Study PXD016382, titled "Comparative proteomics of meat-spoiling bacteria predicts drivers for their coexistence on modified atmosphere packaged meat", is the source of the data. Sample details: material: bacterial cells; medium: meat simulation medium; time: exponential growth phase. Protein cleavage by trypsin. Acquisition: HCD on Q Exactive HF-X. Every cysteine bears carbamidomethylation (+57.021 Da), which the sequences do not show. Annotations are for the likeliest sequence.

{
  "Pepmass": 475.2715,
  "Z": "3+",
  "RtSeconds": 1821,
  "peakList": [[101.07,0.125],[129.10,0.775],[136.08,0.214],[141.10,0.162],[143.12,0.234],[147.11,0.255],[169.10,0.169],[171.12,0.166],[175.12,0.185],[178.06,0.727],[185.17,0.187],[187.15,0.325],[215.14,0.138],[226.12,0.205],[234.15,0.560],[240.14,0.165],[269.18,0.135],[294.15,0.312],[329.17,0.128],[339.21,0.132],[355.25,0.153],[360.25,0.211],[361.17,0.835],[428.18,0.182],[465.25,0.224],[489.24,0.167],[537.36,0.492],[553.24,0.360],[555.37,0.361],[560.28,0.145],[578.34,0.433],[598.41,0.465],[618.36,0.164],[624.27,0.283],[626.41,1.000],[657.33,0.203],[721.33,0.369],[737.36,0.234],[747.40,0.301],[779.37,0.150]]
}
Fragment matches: no ion series assigned
Sequences that fit: no peptide assigned